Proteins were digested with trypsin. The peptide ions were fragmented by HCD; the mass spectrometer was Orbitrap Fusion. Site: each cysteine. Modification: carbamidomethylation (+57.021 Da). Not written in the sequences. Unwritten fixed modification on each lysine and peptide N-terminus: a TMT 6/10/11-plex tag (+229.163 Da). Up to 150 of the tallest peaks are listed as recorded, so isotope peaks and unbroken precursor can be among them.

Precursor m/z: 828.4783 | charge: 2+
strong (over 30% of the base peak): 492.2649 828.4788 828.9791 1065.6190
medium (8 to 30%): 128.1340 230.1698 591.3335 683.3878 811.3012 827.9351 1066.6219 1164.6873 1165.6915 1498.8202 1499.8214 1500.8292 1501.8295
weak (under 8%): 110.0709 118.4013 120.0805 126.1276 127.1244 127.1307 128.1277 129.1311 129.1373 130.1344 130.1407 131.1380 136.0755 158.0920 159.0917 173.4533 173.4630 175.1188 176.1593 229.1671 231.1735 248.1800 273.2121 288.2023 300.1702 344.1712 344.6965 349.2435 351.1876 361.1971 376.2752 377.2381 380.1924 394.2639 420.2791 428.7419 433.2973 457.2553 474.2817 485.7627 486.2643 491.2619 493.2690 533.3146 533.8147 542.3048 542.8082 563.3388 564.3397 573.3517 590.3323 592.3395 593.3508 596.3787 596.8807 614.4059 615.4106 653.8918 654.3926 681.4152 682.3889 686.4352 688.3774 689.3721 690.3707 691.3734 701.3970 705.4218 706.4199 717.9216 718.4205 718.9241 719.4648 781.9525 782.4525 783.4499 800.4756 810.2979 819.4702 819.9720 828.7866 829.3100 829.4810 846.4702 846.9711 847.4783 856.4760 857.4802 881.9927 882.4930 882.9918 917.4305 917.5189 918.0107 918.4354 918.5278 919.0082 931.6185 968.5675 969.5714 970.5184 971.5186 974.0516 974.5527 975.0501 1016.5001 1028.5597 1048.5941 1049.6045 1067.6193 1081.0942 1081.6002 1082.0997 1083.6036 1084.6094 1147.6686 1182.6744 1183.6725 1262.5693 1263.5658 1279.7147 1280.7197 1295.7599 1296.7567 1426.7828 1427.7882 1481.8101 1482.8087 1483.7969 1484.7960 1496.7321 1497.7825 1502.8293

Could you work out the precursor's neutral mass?
The expression (m/z − 1.00728) × 2 evaluates to 1654.942 Da.

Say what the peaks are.
175.12 -> y1 +R, 361.20 -> y2 +W, 474.28 -> y3 +L, 573.35 -> y4 +V, 686.44 -> y5 +L, 800.48 -> y6 +N, 968.57 -> y8 +PA, 1065.62 -> y9 +P, 533.31 -> y9 2+, 1164.69 -> y10 +V, 1279.71 -> y11 +D, 377.24 -> b1 +F, 492.26 -> b2 +D, 591.33 -> b3 +V, 856.48 -> b6 +PPA, 970.52 -> b7 +N, 1083.60 -> b8 +L, 1182.67 -> b9 +V, 1295.76 -> b10 +L, 158.09 -> y1-NH3, 344.17 -> y2-NH3, 457.26 -> y3-NH3, 1048.59 -> y9-NH3, 1147.67 -> y10-NH3, 349.24 -> a1, 563.34 -> a3, 819.47 -> p-H2O 2+, 828.48 -> p 2+, 300.17 -> internal LW, 380.19 -> internal PPAN, 120.08 -> F immonium, 159.09 -> W immonium, 230.17 -> whole tag, 126.13 -> tag reporter, 127.12 -> tag reporter, 127.13 -> tag reporter, 128.13 -> tag reporter, 128.13 -> tag reporter, 129.13 -> tag reporter, 129.14 -> tag reporter, 130.13 -> tag reporter, 130.14 -> tag reporter, 131.14 -> tag reporter, 231.17 -> whole tag 13C, 493.27 -> b2 13C, 533.81 -> y9 2+ 13C, 564.34 -> a3 13C, 592.34 -> b3 13C, 819.97 -> p-H2O 2+ 13C, 828.98 -> p 2+ 13C, 829.48 -> p 2+ 13C2, 857.48 -> b6 13C, 969.57 -> y8 13C, 971.52 -> b7 13C, 1049.60 -> y9-NH3 13C, 1066.62 -> y9 13C, 1067.62 -> y9 13C2, 1084.61 -> b8 13C, 1165.69 -> y10 13C, 1183.67 -> b9 13C, 1280.72 -> y11 13C, 1296.76 -> b10 13C

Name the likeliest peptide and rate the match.
FDVPPANLVLWR
Estimated confidence: 0.99
Probably co-isolated: TLGLYGKDQQEAALVDMVNDGVEDLR, charge 4, m/z 827.69; its peaks: 288.20 -> y2, 614.41 -> b4, 917.43 -> y8, 1016.50 -> y9, 1262.57 -> y11